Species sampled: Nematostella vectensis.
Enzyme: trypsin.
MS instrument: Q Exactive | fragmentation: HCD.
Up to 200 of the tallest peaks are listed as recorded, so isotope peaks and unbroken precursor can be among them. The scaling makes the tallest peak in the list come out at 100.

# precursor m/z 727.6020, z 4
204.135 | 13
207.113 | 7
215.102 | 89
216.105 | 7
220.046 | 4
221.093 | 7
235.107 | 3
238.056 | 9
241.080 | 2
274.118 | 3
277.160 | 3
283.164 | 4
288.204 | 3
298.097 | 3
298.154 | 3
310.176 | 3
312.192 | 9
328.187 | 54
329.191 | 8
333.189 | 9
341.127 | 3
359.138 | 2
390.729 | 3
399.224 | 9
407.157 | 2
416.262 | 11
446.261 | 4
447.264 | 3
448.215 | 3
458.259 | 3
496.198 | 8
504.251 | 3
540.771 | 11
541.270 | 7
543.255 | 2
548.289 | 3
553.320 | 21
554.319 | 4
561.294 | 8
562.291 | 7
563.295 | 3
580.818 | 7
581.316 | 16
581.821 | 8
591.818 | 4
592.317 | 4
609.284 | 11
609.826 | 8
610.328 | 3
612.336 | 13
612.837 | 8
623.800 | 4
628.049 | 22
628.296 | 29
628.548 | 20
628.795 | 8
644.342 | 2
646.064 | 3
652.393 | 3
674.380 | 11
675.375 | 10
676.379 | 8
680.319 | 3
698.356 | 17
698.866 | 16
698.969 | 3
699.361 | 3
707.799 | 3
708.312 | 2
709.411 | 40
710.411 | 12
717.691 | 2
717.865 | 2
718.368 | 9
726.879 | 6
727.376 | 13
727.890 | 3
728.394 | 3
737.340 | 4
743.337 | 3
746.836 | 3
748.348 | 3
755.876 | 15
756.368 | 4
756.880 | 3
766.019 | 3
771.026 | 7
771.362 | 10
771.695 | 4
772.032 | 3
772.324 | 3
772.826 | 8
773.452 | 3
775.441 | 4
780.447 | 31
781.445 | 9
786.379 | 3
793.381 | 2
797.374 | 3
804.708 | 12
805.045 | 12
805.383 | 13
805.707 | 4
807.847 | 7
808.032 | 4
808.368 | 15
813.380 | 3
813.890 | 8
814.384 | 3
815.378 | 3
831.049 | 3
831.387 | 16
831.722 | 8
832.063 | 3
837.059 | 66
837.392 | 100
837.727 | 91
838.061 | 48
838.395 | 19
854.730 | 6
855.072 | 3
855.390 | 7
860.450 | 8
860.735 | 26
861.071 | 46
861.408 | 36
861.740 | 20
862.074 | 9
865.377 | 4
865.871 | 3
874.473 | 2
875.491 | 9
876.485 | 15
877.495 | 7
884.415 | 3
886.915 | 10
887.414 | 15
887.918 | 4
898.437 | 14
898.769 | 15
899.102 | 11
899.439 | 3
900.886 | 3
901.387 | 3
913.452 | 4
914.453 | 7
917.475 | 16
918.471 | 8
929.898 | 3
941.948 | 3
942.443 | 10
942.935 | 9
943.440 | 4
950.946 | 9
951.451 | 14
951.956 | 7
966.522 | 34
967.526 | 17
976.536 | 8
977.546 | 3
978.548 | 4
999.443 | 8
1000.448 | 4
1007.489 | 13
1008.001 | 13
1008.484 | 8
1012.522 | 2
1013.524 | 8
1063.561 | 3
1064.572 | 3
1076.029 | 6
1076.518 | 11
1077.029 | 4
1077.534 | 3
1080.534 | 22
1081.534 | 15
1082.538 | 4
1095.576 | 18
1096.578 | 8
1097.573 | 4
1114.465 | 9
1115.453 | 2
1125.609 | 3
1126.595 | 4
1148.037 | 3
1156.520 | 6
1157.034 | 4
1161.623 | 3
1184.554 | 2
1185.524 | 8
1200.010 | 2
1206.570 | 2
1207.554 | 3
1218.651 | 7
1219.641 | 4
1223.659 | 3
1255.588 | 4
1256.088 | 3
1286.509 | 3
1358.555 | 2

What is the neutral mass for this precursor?
First m/z − 1.00728, then × 4: 2906.379 Da.

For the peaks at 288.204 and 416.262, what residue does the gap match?
That is a gap of 128.058, so it matches glutamine (Q) (residue mass 128.059).

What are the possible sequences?
DVLAPTC[Carbamidomethyl]HIQFDDGDKEWAGVHQIR - very strong, 99%

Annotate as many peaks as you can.
| m/z | ion |
|---|---|
| 837.39 | y21^3+ M+1 |
| 837.73 | y21^3+ M+2 |
| 215.10 | b2 |
| 837.06 | y21^3+ |
| 328.19 | b3 |
| 838.06 | y21^3+ M+3 |
| 861.07 | y22^3+ M+1 |
| 709.41 | y6 |
| 861.41 | y22^3+ M+2 |
| 966.52 | y8 |
| 780.45 | y7 |
| 860.74 | y22^3+ |
| 553.32 | y4 |
| 861.74 | y22^3+ M+3 |
| 1095.58 | y9 |
| 967.53 | y8 M+1 |
| 698.36 | y12^2+ |
| 831.39 | b22^3+ |
| 898.77 | y23^3+ M+1 |
| 755.88 | y13^2+ |
| 887.41 | y15^2+ M+1 |
| 898.44 | y23^3+ |
| 951.45 | y16^2+ M+1 |
| 805.38 | y20^3+ M+2 |
| 1007.49 | b9 |
| 612.34 | y10^2+ |
| 804.71 | y20^3+ |
| 805.05 | y20^3+ M+1 |
| 710.41 | y6 M+1 |
| 416.26 | y3 |
| 609.28 | int. PTC[Carbamidomethyl]HI |
| 899.10 | y23^3+ M+2 |
| 886.92 | y15^2+ |
| 771.36 | y19^3+ M+1 |
| 942.44 | y16-NH3^2+ |
| 950.95 | y16^2+ |
| 399.22 | b4 |
| 781.45 | y7 M+1 |
| 612.84 | y10^2+ M+1 |
| 1008.48 | b9 M+1 |
| 831.72 | b22^3+ M+1 |
| 329.19 | b3 M+1 |
| 496.20 | int. PTC[Carbamidomethyl]H |
| 1096.58 | y9 M+1 |
| 771.03 | y19^3+ |
| 216.11 | b2 M+1 |
| 951.96 | y16^2+ M+2 |
| 1076.03 | y18^2+ |
| 887.92 | y15^2+ M+2 |
| 771.70 | y19^3+ M+2 |
| 554.32 | y4 M+1 |
| 1097.57 | y9 M+2 |
| 737.34 | int. PTC[Carbamidomethyl]HIQ |
| 772.03 | y19^3+ M+3 |
| 652.39 | y5 |
| 941.95 | y16-H2O^2+ |
| 813.38 | y14^2+ |
| 341.13 | int. PTC[Carbamidomethyl]-H2O |
| 832.06 | b22^3+ M+2 |
| 310.18 | b3-H2O |
| 1223.66 | y10 |
| 288.20 | y2 |
| 277.16 | y4^2+ |
| 390.73 | y7^2+ |
| 899.44 | y23^3+ M+3 |
| 548.29 | y9^2+ |
| 504.25 | b9^2+ |
| 298.10 | int. C[Carbamidomethyl]H |
| 1206.57 | y20^2+ |
| 717.69 | y18^3+ |
| 359.14 | int. PTC[Carbamidomethyl] |